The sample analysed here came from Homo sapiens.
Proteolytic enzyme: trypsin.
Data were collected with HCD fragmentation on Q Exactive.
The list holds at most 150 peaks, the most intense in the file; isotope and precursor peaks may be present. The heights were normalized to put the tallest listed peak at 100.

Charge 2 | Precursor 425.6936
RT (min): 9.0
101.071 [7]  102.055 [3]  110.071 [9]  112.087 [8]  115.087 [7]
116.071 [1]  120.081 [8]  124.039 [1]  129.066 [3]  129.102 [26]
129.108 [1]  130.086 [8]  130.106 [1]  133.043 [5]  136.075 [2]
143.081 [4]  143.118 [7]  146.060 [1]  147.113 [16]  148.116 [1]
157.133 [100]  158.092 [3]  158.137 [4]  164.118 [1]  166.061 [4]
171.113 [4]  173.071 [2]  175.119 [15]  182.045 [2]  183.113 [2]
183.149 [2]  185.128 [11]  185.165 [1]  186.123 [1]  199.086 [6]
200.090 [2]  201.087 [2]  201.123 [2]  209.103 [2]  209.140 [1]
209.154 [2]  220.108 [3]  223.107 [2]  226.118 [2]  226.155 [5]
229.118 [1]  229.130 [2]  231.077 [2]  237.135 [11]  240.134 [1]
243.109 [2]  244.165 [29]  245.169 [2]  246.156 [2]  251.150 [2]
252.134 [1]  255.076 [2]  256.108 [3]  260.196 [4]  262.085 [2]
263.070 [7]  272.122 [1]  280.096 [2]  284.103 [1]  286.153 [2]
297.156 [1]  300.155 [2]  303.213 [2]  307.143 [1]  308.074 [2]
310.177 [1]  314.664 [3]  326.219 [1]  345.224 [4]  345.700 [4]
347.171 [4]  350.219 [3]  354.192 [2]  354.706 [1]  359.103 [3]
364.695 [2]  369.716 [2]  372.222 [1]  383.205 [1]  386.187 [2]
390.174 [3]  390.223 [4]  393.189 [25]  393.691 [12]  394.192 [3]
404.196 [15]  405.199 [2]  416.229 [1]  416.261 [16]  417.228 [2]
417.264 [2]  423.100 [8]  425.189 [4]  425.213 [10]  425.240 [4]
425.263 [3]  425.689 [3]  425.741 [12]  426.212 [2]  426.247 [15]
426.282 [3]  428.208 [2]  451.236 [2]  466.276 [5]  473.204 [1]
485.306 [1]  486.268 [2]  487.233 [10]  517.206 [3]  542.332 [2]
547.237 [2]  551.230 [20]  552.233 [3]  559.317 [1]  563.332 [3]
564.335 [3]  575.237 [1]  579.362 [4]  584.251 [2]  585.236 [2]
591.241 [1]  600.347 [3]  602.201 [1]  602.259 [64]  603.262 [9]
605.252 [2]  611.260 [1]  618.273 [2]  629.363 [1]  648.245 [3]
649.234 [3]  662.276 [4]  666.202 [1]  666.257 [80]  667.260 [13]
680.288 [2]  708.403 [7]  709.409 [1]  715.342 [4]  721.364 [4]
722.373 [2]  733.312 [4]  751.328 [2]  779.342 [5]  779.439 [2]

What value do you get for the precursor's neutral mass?
849.373 Da, obtained as 2 × (m/z − 1.00728).

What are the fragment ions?
y1-H2O at 129.102, y1-NH3 at 130.086, y1-H2O iso1 at 130.106, imm. C(cam) at 133.043, y1 at 147.113, y1 iso1 at 148.116, a2 at 157.133, a2 iso1 at 158.137, b2 at 185.128, int(ID-CO) at 201.123, y2-H2O at 226.155, int(ID) at 229.118, y2 at 244.165, y2 iso1 at 245.169, int(DM(ox)) at 263.070, b3 at 300.155, int(M(ox)C(cam)) at 308.074, y3-H2O at 386.187, y6^2+ at 390.174, p-CH4SO^2+ at 393.691, p-CH4SO^2+ iso1 at 394.192, y3 at 404.196, y3 iso1 at 405.199, int(DM(ox)C(cam)) at 423.100, y4-CH4SO at 487.233, y4 at 551.230, y4 iso1 at 552.233, y5-CH4SO at 602.259, y5-CH4SO iso1 at 603.262, y5-H2O at 648.245, y5-NH3 at 649.234, y5 at 666.257, y5 iso1 at 667.260, y6-CH4SO at 715.342, y6 at 779.342

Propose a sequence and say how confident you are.
AIDM(ox)C(cam)PK (confidence 99%)

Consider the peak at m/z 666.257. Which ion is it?
mz=666.257; ion=y5; description=the last 5 residues (DMCPK), charge 1+

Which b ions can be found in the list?
b2 and b3.

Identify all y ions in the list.
y1, y2, y3, y4, y5 and y6.

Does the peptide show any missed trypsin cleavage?
The peptide contains none.